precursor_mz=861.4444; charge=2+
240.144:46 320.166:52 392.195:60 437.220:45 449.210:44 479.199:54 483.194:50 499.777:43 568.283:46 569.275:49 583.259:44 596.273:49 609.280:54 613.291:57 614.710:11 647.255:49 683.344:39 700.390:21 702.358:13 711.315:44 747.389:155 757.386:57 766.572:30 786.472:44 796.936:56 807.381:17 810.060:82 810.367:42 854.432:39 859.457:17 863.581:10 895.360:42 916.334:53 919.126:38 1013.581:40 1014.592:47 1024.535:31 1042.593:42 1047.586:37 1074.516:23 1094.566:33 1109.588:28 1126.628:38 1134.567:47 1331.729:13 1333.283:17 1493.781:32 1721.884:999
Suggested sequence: EVYGFNPEGEALLRK, probability 90%
Elemental formula: C78H120N20O24 | Monoisotopic mass: 1720.8784 Da | Bonds covered: 6 of 14 | Observed mass: 1720.874 Da | Stretches of unproven order: Y3-G4, N6-P7, G9-K15
Labelled peaks: 1721.884: precursor, 747.389: y13 2+, 796.936: y14 2+, 596.273: b5, 568.283: a5, 449.210: b4, 786.472: y7, 1126.628: y10, 1493.781: y13, 1109.588: y10-NH3, 807.381: b7

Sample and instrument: The proteins underwent trypsin digestion.